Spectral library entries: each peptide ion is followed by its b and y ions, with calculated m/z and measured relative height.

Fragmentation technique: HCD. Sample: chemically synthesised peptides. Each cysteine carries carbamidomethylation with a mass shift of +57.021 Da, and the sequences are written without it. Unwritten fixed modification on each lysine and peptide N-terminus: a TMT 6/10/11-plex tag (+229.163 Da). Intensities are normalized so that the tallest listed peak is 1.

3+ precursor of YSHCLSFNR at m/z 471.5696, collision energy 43
MZ=175.119 | height=0.62 | ion=y1; MZ=289.162 | height=0.09 | ion=y2; MZ=309.166 | height=0.15 | ion=b3++; MZ=389.181 | height=0.06 | ion=b4++; MZ=393.234 | height=0.60 | ion=b1; MZ=436.230 | height=0.10 | ion=y3; MZ=480.266 | height=1.00 | ion=b2; MZ=523.262 | height=0.50 | ion=y4; MZ=617.324 | height=0.26 | ion=b3; MZ=636.346 | height=0.24 | ion=y5
MZ=796.377 | height=0.14 | ion=y6

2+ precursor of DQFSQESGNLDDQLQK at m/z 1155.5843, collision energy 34
MZ=345.197 | height=0.80 | ion=b1; MZ=376.276 | height=1.00 | ion=y1; MZ=473.256 | height=0.55 | ion=b2; MZ=504.334 | height=0.62 | ion=y2; MZ=617.418 | height=0.32 | ion=y3; MZ=620.324 | height=0.47 | ion=b3; MZ=707.356 | height=0.29 | ion=b4; MZ=745.477 | height=0.78 | ion=y4; MZ=835.415 | height=0.35 | ion=b5; MZ=860.504 | height=0.58 | ion=y5
MZ=964.457 | height=0.41 | ion=b6; MZ=975.531 | height=0.22 | ion=y6; MZ=1051.489 | height=0.15 | ion=b7; MZ=1088.615 | height=0.12 | ion=y7; MZ=1108.511 | height=0.06 | ion=b8; MZ=1202.658 | height=0.06 | ion=y8; MZ=1222.554 | height=0.15 | ion=b9; MZ=1259.679 | height=0.11 | ion=y9; MZ=1335.638 | height=0.06 | ion=b10; MZ=1346.711 | height=0.17 | ion=y10
MZ=1450.665 | height=0.13 | ion=b11; MZ=1475.754 | height=0.06 | ion=y11; MZ=1565.692 | height=0.13 | ion=b12; MZ=1693.750 | height=0.03 | ion=b13

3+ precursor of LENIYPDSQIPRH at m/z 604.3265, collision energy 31
MZ=156.077 | height=0.05 | ion=y1; MZ=205.119 | height=0.01 | ion=y3++; MZ=312.178 | height=0.02 | ion=y2; MZ=343.254 | height=0.03 | ion=b1; MZ=369.206 | height=0.02 | ion=y6++; MZ=409.231 | height=0.31 | ion=y3; MZ=472.297 | height=0.07 | ion=b2; MZ=475.246 | height=0.36 | ion=y8++; MZ=522.315 | height=0.09 | ion=y4; MZ=556.778 | height=0.06 | ion=y9++
MZ=586.340 | height=0.70 | ion=b3; MZ=650.373 | height=0.05 | ion=y5; MZ=699.424 | height=1.00 | ion=b4; MZ=737.405 | height=0.20 | ion=y6; MZ=828.451 | height=0.01 | ion=b12++; MZ=852.432 | height=0.11 | ion=y7; MZ=862.487 | height=0.28 | ion=b5; MZ=949.485 | height=0.67 | ion=y8; MZ=1074.567 | height=0.01 | ion=b7; MZ=1112.548 | height=0.03 | ion=y9
MZ=1289.657 | height=0.01 | ion=b9

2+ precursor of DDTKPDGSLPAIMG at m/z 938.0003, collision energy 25
MZ=320.164 | height=0.02 | ion=y3; MZ=345.197 | height=0.03 | ion=b1; MZ=460.224 | height=0.09 | ion=b2; MZ=488.254 | height=0.23 | ion=y5; MZ=601.338 | height=0.02 | ion=y6; MZ=637.835 | height=0.04 | ion=b8++; MZ=694.377 | height=0.41 | ion=b9++; MZ=742.904 | height=0.07 | ion=b10++; MZ=745.391 | height=0.04 | ion=y8; MZ=778.422 | height=0.53 | ion=b11++
MZ=834.964 | height=1.00 | ion=b12++; MZ=900.484 | height=0.52 | ion=b13++; MZ=918.530 | height=0.06 | ion=b4; MZ=957.471 | height=0.04 | ion=y10; MZ=1130.609 | height=0.09 | ion=b6; MZ=1274.663 | height=0.02 | ion=b8; MZ=1387.747 | height=0.13 | ion=b9; MZ=1530.803 | height=0.03 | ion=y13

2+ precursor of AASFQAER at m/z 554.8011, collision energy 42
MZ=175.119 | height=1.00 | ion=y1; MZ=301.207 | height=0.19 | ion=b1; MZ=304.162 | height=0.04 | ion=y2; MZ=372.244 | height=0.14 | ion=b2; MZ=375.199 | height=0.04 | ion=y3; MZ=459.276 | height=0.41 | ion=b3; MZ=503.257 | height=0.03 | ion=y4; MZ=606.345 | height=0.29 | ion=b4; MZ=650.326 | height=0.04 | ion=y5; MZ=734.403 | height=0.22 | ion=b5
MZ=737.358 | height=0.06 | ion=y6; MZ=805.441 | height=0.07 | ion=b6; MZ=808.395 | height=0.09 | ion=y7; MZ=934.483 | height=0.10 | ion=b7

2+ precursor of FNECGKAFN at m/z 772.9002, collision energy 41
MZ=133.061 | height=0.06 | ion=y1; MZ=280.129 | height=0.05 | ion=y2; MZ=377.239 | height=1.00 | ion=b1; MZ=491.282 | height=0.57 | ion=b2; MZ=597.821 | height=0.64 | ion=b6++; MZ=620.324 | height=0.51 | ion=b3; MZ=633.339 | height=0.28 | ion=b7++; MZ=706.873 | height=0.13 | ion=b8++; MZ=708.424 | height=0.09 | ion=y4; MZ=765.446 | height=0.20 | ion=y5
MZ=780.355 | height=0.24 | ion=b4; MZ=837.376 | height=0.23 | ion=b5; MZ=925.476 | height=0.13 | ion=y6; MZ=1054.519 | height=0.08 | ion=y7; MZ=1168.562 | height=0.09 | ion=y8

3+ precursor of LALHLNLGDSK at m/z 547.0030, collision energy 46
MZ=332.721 | height=0.18 | ion=b4++; MZ=343.254 | height=0.24 | ion=b1; MZ=376.276 | height=0.08 | ion=y1; MZ=389.263 | height=0.01 | ion=b5++; MZ=414.291 | height=0.84 | ion=b2; MZ=446.284 | height=0.02 | ion=b6++; MZ=463.308 | height=0.27 | ion=y2; MZ=527.375 | height=1.00 | ion=b3; MZ=578.335 | height=0.04 | ion=y3; MZ=635.356 | height=0.14 | ion=y4
MZ=664.434 | height=0.10 | ion=b4; MZ=748.440 | height=0.04 | ion=y5; MZ=862.483 | height=0.02 | ion=y6

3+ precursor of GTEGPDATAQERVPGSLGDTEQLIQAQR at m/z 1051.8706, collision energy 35
MZ=175.119 | height=0.42 | ion=y1; MZ=287.192 | height=0.09 | ion=b1; MZ=303.178 | height=0.05 | ion=y2; MZ=374.215 | height=0.07 | ion=y3; MZ=388.239 | height=0.14 | ion=b2; MZ=502.273 | height=0.09 | ion=y4; MZ=517.282 | height=0.42 | ion=b3; MZ=574.303 | height=0.16 | ion=b4; MZ=615.357 | height=0.05 | ion=y5; MZ=721.857 | height=0.56 | ion=b12++
MZ=728.441 | height=0.09 | ion=y6; MZ=771.391 | height=0.33 | ion=b13++; MZ=786.383 | height=0.84 | ion=b6; MZ=806.918 | height=0.14 | ion=y15++; MZ=848.429 | height=0.07 | ion=b15++; MZ=856.500 | height=0.21 | ion=y7; MZ=857.420 | height=0.16 | ion=b7; MZ=891.945 | height=0.07 | ion=b16++; MZ=934.503 | height=0.37 | ion=y17++; MZ=948.487 | height=0.12 | ion=b17++
MZ=958.468 | height=0.14 | ion=b8; MZ=976.997 | height=0.09 | ion=b18++; MZ=999.024 | height=0.09 | ion=y18++; MZ=1029.505 | height=0.16 | ion=b9; MZ=1034.511 | height=1.00 | ion=b19++; MZ=1086.590 | height=0.91 | ion=y9; MZ=1098.572 | height=0.07 | ion=y20++; MZ=1149.096 | height=0.07 | ion=y21++; MZ=1149.556 | height=0.26 | ion=b21++; MZ=1157.564 | height=0.16 | ion=b10
MZ=1184.614 | height=0.98 | ion=y22++; MZ=1201.617 | height=0.07 | ion=y10; MZ=1213.585 | height=0.42 | ion=b22++; MZ=1258.639 | height=0.21 | ion=y11; MZ=1270.127 | height=0.21 | ion=b23++; MZ=1286.606 | height=0.14 | ion=b11; MZ=1290.654 | height=0.09 | ion=y24++; MZ=1319.165 | height=0.44 | ion=y25++; MZ=1326.669 | height=0.12 | ion=b24++; MZ=1390.699 | height=0.09 | ion=b25++
MZ=1490.246 | height=0.16 | ion=b27++; MZ=1612.829 | height=0.40 | ion=y15

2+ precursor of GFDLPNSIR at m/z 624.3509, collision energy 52
MZ=175.119 | height=0.35 | ion=y1; MZ=287.192 | height=0.13 | ion=b1; MZ=288.203 | height=0.05 | ion=y2; MZ=375.235 | height=0.05 | ion=y3; MZ=434.260 | height=0.10 | ion=b2; MZ=489.278 | height=0.01 | ion=y4; MZ=549.287 | height=1.00 | ion=b3; MZ=586.331 | height=0.06 | ion=y5; MZ=662.371 | height=0.15 | ion=b4; MZ=699.415 | height=0.09 | ion=y6

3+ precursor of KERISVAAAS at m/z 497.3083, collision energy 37
MZ=106.050 | height=0.36 | ion=y1; MZ=177.087 | height=0.25 | ion=y2; MZ=358.739 | height=0.02 | ion=b2++; MZ=436.790 | height=0.05 | ion=b3++; MZ=493.332 | height=0.01 | ion=b4++; MZ=536.848 | height=0.09 | ion=b5++; MZ=586.382 | height=0.30 | ion=b6++; MZ=621.900 | height=1.00 | ion=b7++; MZ=657.419 | height=0.72 | ion=b8++; MZ=692.937 | height=0.10 | ion=b9++

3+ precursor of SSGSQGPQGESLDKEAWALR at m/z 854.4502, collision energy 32
MZ=175.119 | height=0.24 | ion=y1; MZ=288.203 | height=0.03 | ion=y2; MZ=317.202 | height=0.09 | ion=b1; MZ=359.240 | height=0.06 | ion=y3; MZ=404.234 | height=0.05 | ion=b2; MZ=461.256 | height=0.04 | ion=b3; MZ=545.319 | height=0.05 | ion=y4; MZ=548.288 | height=0.07 | ion=b4; MZ=551.832 | height=1.00 | ion=y7++; MZ=609.346 | height=0.06 | ion=y8++
MZ=616.357 | height=0.14 | ion=y5; MZ=665.888 | height=0.05 | ion=y9++; MZ=676.346 | height=0.18 | ion=b5; MZ=709.404 | height=0.25 | ion=y10++; MZ=733.368 | height=0.19 | ion=b6; MZ=745.399 | height=0.04 | ion=y6; MZ=773.925 | height=0.03 | ion=y11++; MZ=802.436 | height=0.11 | ion=y12++; MZ=908.976 | height=0.08 | ion=b14++; MZ=914.991 | height=0.12 | ion=y14++
MZ=943.502 | height=0.19 | ion=y15++; MZ=958.479 | height=0.08 | ion=b8; MZ=973.497 | height=0.15 | ion=b15++; MZ=1007.531 | height=0.04 | ion=y16++; MZ=1009.016 | height=0.12 | ion=b16++; MZ=1015.501 | height=0.02 | ion=b9; MZ=1051.047 | height=0.02 | ion=y17++; MZ=1079.558 | height=0.07 | ion=y18++; MZ=1102.055 | height=0.07 | ion=b17++; MZ=1123.074 | height=0.09 | ion=y19++
MZ=1137.574 | height=0.15 | ion=b18++; MZ=1144.543 | height=0.07 | ion=b10; MZ=1194.116 | height=0.18 | ion=b19++; MZ=1217.684 | height=0.03 | ion=y8; MZ=1459.686 | height=0.10 | ion=b13

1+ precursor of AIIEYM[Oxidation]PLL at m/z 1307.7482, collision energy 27
MZ=301.207 | height=0.07 | ion=b1; MZ=342.239 | height=0.08 | ion=y3; MZ=414.291 | height=0.21 | ion=b2; MZ=489.274 | height=0.05 | ion=y4; MZ=527.375 | height=0.30 | ion=b3; MZ=656.418 | height=0.52 | ion=b4; MZ=819.481 | height=0.68 | ion=b5; MZ=894.464 | height=0.02 | ion=y7; MZ=966.517 | height=1.00 | ion=b6; MZ=1063.570 | height=0.02 | ion=b7
MZ=1176.654 | height=0.16 | ion=b8